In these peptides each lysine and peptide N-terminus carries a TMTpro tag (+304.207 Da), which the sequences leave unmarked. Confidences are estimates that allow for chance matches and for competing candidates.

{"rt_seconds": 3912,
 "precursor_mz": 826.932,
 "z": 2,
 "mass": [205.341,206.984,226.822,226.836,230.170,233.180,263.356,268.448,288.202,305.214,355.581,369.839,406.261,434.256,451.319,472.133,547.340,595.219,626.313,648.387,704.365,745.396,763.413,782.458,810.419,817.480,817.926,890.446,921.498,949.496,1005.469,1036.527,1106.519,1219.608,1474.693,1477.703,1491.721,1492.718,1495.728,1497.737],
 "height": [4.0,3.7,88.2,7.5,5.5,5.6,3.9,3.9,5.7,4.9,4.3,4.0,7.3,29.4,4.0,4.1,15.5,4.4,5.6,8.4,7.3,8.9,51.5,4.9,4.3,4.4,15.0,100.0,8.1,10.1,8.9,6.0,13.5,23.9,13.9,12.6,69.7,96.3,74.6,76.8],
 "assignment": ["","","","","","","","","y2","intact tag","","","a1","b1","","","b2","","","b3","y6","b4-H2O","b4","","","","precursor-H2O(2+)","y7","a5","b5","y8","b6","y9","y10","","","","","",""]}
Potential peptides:
* ELTDWSNTNLR (very high, 99%)
PTMs: only the fixed ones
Chemical formula: C65[13C]7H114N18[15N]2O24
Intensity explained: 39%
Bond coverage: 7 of 10
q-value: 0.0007

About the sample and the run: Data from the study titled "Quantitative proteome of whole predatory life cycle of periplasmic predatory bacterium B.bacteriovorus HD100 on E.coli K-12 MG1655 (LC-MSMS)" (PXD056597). The sample material stems from Bdellovibrio bacteriovorus HD100. The sample: strain: HD100 and K-12 MG1655; material: cell pellet; genotype: wild type; medium: Ca/HEPES buffer. Enzyme used for proteolysis: trypsin. Instrument | Orbitrap Fusion Lumos.